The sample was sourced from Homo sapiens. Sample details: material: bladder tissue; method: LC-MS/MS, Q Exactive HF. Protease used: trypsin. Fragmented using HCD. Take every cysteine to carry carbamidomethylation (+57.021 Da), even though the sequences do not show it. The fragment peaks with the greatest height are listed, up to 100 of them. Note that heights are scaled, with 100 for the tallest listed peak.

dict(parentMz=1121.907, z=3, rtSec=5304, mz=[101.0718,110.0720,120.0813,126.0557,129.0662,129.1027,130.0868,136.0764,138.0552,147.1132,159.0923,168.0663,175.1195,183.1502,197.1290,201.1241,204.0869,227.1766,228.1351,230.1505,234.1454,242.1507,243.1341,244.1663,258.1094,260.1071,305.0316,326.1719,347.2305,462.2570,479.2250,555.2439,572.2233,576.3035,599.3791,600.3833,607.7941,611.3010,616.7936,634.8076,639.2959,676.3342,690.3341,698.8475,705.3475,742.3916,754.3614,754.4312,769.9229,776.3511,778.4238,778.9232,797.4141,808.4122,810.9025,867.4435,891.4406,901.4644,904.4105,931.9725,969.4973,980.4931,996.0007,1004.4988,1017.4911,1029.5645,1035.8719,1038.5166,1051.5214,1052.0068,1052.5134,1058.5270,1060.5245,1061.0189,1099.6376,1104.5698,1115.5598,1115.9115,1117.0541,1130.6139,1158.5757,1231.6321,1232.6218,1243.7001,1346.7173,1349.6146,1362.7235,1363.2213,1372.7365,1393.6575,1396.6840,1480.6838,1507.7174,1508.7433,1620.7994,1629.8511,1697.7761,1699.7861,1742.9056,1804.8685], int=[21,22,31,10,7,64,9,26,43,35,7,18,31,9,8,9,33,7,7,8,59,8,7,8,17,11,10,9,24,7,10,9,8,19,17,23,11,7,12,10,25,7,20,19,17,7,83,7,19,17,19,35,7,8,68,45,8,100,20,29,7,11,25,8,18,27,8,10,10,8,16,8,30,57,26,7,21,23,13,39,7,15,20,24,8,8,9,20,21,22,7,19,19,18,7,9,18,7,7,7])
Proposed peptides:
  MQLEHHQLSQFQLLEQEITKPVENDISK picked at isotope +1, probable, 90%
Formula: C147H236N40O48S | Explained intensity: 68% | Bond coverage: 22 of 27 | Protein match: Enhancer of filamentation 1 (NEDD9, Q14511) | Taxon: Homo sapiens | Measured neutral mass: 3362.699 Da (M+1 peak) | Residues the ladder does not order: M1-Q2, L3-H5, S9-Q10, P21-V22
Annotation: y8 at 901.4644, b12^2+ at 754.3614, b13^2+ at 810.9025, y1-18 at 129.1027, y2 at 234.1454, b17^2+ 13C at 1061.0189, b14^2+ at 867.4435, y10 at 1130.6139, y1 at 147.1132, imm. F at 120.0813, b17^2+ at 1060.5245, b15^2+ at 931.9725, y9 at 1029.5645, b16^2+ at 996.0007, b5 at 639.2959, y3 at 347.2305, y11 at 1243.7001, parent-17^3+ at 1115.9115, imm. H at 110.0720, parent-18^3+ at 1115.5598, imm. Q at 101.0718, y12 at 1372.7365, b7 at 904.4105, b11^2+ at 690.3341, y23^2+ 13C at 1363.2213, y5 at 576.3035, b12 at 1507.7174, b8 at 1017.4911, b25^2+ at 1508.7433, y6 at 705.3475, b6 at 776.3511, internal-EQ at 258.1094, b17-17^2+ 13C at 1052.5134, b20^2+ at 1231.6321, b18^2+ at 1117.0541, b10^2+ at 616.7936, b2 at 260.1071, b10-18^2+ at 607.7941, b17-18^2+ at 1051.5214, internal-LS at 201.1241, internal-PVE at 326.1719, y14 at 1629.8511, y23^2+ at 1362.7235, y1-17 at 130.0868, internal-PVEND at 555.2439, b17-17^2+ at 1052.0068, internal-QL at 242.1507, internal-TK at 230.1505, internal-PV at 197.1290, internal-LL at 227.1766, y15 at 1742.9056, b13 at 1620.7994, a5 at 611.3010, b19-18^2+ at 1158.5757, y13-17^2+ at 742.3916, internal-LE at 243.1341, y4 at 462.2570